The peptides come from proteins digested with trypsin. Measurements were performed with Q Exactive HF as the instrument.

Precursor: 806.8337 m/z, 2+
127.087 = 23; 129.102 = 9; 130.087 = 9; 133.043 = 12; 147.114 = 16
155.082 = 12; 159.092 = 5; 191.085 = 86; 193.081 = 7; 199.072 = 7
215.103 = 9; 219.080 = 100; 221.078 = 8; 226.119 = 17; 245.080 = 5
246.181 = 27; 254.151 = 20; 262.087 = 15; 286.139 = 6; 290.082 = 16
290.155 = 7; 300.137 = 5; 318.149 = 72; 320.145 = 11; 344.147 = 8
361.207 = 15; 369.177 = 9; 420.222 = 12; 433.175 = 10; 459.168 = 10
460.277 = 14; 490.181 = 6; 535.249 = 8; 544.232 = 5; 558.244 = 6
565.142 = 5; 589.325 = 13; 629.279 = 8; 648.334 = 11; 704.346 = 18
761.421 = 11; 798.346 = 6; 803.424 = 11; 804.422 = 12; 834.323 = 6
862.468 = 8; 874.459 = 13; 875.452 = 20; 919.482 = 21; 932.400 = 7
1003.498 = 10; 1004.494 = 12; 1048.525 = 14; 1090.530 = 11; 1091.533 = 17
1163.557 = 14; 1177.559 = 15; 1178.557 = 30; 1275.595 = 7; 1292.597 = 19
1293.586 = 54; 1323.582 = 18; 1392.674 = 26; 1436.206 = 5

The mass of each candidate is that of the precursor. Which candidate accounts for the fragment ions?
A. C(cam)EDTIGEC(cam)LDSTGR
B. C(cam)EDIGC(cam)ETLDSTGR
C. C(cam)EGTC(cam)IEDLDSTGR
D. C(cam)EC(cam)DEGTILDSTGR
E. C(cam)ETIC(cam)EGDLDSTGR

D = C(cam)EC(cam)DEGTILDSTGR.

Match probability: 0.99
Ions assigned: [(133.043, "a1"), (262.087, "a2"), (290.082, "b2"), (420.222, "y4"), (535.249, "y5"), (565.142, "b4"), (648.334, "y6"), (761.421, "y7"), (862.468, "y8"), (919.482, "y9"), (1048.525, "y10"), (1163.557, "y11"), (1323.582, "y12")]